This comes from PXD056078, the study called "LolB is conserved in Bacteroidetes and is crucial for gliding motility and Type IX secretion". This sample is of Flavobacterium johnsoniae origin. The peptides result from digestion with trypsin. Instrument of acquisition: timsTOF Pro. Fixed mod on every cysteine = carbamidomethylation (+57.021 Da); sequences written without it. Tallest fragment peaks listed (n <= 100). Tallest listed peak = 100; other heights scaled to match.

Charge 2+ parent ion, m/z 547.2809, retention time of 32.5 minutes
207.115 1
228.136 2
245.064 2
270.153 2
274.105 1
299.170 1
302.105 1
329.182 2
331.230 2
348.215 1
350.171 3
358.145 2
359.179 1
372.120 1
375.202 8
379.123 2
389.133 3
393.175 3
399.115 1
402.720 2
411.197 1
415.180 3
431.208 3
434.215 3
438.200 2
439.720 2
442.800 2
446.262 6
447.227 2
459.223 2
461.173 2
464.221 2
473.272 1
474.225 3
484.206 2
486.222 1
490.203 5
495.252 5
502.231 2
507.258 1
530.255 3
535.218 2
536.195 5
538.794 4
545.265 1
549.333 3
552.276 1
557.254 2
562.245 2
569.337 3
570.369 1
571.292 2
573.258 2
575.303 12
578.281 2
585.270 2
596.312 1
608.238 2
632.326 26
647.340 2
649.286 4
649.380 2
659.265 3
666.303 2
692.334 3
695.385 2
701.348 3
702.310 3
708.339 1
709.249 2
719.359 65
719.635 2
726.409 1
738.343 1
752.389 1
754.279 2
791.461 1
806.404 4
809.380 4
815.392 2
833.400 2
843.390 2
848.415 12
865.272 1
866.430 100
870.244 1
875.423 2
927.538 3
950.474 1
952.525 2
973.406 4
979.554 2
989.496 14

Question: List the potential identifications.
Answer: NLFSGEDLAK (near certain)

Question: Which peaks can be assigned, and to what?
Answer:
| m/z | ion |
|---|---|
| 228.14 | b2 |
| 274.11 | int SGE |
| 331.23 | y3 |
| 375.20 | b3 |
| 389.13 | int SGED |
| 415.18 | int GEDL |
| 446.26 | y4 |
| 502.23 | b5-NH3 |
| 575.30 | y5 |
| 632.33 | y6 |
| 701.35 | y7-H2O |
| 719.36 | y7 |
| 848.42 | y8-H2O |
| 866.43 | y8 |

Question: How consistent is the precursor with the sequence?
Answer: Referenced to the computed m/z of 547.2798, the error is +1.9 ppm.

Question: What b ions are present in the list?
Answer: b2 and b3.